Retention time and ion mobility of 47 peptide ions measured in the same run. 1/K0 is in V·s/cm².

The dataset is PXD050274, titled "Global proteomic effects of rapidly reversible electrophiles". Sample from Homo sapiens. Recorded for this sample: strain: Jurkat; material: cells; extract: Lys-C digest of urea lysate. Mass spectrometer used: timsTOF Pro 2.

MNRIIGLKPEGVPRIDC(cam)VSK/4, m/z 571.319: 28.8 min, 1/K0 0.889
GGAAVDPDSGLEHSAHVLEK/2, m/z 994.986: 25.7 min, 1/K0 1.211
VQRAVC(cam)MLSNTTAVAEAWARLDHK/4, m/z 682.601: 38.0 min, 1/K0 0.886
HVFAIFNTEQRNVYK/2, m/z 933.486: 29.5 min, 1/K0 1.112
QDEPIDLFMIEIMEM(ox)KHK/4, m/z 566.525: 44.3 min, 1/K0 0.788
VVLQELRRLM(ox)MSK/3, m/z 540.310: 29.9 min, 1/K0 0.767
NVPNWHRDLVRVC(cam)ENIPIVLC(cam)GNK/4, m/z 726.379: 36.5 min, 1/K0 0.899
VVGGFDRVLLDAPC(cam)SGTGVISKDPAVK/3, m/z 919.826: 35.3 min, 1/K0 1.139
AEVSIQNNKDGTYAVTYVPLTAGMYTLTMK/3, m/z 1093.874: 43.5 min, 1/K0 1.272
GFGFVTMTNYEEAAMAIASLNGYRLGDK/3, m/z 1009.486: 51.8 min, 1/K0 1.192
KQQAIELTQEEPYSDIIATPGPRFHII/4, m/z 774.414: 40.3 min, 1/K0 0.975
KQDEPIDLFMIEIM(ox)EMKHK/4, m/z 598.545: 41.7 min, 1/K0 0.825
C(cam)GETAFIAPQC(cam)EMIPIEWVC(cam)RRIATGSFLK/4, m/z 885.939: 48.8 min, 1/K0 1.019
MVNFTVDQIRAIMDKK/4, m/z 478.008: 38.2 min, 1/K0 0.731
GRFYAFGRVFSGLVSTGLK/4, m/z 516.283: 40.1 min, 1/K0 0.756
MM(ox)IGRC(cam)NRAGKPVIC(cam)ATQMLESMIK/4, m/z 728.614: 37.3 min, 1/K0 0.954
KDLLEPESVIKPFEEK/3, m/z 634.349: 34.0 min, 1/K0 0.933
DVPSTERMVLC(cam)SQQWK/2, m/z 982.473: 33.0 min, 1/K0 1.168
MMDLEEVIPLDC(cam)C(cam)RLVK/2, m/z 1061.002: 42.3 min, 1/K0 1.203
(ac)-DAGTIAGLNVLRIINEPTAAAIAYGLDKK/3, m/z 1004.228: 53.0 min, 1/K0 1.220
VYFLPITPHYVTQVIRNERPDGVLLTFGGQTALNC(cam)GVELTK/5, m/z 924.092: 47.1 min, 1/K0 1.099
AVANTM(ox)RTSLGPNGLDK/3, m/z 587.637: 21.7 min, 1/K0 0.800
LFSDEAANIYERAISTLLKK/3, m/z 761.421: 48.0 min, 1/K0 0.987
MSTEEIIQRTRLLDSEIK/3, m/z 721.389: 35.9 min, 1/K0 0.949
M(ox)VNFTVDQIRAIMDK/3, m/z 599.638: 39.4 min, 1/K0 0.831
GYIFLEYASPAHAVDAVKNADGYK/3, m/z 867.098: 38.5 min, 1/K0 1.021
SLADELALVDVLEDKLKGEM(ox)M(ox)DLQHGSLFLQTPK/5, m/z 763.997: 51.8 min, 1/K0 0.980
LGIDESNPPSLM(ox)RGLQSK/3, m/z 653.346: 27.5 min, 1/K0 0.884
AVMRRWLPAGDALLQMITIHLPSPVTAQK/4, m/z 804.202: 48.2 min, 1/K0 0.996
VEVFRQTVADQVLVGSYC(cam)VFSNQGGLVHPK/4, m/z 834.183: 41.4 min, 1/K0 1.025
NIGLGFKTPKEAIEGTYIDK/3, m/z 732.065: 33.0 min, 1/K0 0.924
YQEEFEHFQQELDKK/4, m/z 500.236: 29.1 min, 1/K0 0.764
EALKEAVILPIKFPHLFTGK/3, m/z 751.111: 40.7 min, 1/K0 1.001
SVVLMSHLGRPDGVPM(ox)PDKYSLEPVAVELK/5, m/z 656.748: 36.3 min, 1/K0 0.987
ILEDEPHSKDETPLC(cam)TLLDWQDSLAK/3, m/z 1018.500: 44.6 min, 1/K0 1.021
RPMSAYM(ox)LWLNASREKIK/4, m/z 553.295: 31.3 min, 1/K0 0.794
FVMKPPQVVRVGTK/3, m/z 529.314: 27.6 min, 1/K0 0.846
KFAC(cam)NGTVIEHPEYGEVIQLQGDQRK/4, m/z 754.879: 29.0 min, 1/K0 0.986
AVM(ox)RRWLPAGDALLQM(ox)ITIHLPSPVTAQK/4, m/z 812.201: 47.1 min, 1/K0 1.007
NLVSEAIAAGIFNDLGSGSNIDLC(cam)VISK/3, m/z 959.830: 53.8 min, 1/K0 1.157
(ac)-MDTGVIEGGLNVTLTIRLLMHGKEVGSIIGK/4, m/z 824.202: 52.8 min, 1/K0 0.941
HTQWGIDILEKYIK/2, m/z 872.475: 40.9 min, 1/K0 1.141
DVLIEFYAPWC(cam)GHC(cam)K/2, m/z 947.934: 42.3 min, 1/K0 1.154
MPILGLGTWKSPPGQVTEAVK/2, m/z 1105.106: 38.4 min, 1/K0 1.262
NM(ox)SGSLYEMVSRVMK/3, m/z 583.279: 39.3 min, 1/K0 0.861
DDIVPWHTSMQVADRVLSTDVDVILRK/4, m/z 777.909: 48.4 min, 1/K0 0.958
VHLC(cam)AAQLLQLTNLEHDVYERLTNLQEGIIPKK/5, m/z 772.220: 50.0 min, 1/K0 0.950